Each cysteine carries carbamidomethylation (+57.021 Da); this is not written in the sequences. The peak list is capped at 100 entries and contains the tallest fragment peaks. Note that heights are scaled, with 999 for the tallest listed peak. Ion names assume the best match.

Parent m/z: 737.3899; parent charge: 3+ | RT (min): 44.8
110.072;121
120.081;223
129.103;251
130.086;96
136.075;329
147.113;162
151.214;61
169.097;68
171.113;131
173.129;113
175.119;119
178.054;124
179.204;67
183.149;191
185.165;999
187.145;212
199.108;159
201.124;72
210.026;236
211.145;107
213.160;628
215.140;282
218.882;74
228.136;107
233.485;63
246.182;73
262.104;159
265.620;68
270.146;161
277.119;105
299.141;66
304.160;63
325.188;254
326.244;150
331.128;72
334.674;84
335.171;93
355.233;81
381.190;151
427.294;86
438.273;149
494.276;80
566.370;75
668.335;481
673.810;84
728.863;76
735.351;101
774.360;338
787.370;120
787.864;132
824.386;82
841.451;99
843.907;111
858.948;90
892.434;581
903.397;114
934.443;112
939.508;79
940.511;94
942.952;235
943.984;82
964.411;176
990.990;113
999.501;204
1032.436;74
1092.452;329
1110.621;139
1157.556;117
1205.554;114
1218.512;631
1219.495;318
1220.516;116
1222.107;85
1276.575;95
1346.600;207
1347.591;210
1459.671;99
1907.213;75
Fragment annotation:
mz,ion
175.119,y1
185.165,a2
213.160,b2
304.160,y2
325.188,PIN internal
326.244,b3
427.294,b4
438.273,PINL internal
566.370,PINLK internal
673.810,y11^2
774.360,y6
787.370,y13^2
843.907,y14^2
892.434,y15^2
903.397,y7
934.443,y16-NH3^2
942.952,y16^2
990.990,y17-NH3^2
999.501,y17^2
1032.436,y8
1218.512,y10
1346.600,y11
1347.591,y11 iso1
1459.671,y12
Call: VILTPINLKGEEEPNCVER
Confidence in the match: secure
Mods: only the fixed ones | Precursor mass error: +3.0 ppm | Matched intensity: 44% | Bonds covered: 13 of 18 | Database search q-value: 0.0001 | Precursor neutral mass: 2209.148 Da

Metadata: The peptides come from proteins digested with trypsin. MS/MS on Q Exactive, fragmentation by HCD.